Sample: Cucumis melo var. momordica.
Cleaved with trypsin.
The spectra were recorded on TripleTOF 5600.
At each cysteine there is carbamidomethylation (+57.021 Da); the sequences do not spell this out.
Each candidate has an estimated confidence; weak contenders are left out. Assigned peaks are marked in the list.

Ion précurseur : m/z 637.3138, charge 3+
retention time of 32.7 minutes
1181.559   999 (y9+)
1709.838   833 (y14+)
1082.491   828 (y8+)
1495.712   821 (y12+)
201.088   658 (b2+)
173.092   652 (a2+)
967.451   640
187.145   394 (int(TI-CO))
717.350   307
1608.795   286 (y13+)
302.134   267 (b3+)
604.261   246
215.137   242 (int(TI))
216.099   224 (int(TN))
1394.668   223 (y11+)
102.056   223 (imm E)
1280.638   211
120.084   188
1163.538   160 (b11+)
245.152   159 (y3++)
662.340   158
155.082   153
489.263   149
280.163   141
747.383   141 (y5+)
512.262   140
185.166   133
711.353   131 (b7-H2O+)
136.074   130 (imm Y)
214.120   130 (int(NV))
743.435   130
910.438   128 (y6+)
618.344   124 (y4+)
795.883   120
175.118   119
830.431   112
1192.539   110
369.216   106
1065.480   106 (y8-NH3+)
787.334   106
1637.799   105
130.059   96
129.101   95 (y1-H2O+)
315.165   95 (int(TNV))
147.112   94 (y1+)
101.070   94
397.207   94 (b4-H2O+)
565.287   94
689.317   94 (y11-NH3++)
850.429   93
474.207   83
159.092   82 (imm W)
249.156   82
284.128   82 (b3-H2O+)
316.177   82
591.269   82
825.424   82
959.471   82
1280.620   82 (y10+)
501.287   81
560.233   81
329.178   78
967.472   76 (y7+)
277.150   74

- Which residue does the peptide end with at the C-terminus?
  Residue: lysine (K).

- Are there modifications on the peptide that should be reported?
  No, none.

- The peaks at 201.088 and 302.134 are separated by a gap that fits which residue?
  That is a gap of 101.046, so it matches threonine (T) (residue mass 101.048).

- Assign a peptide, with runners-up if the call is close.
  * AETITNVVDGYEERWK (almost certain, 99%)

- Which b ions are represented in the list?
  b2, b3 and b11.

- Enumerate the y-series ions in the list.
  y1, y3, y4, y5, y6, y7, y8, y9, y10, y11, y12, y13 and y14.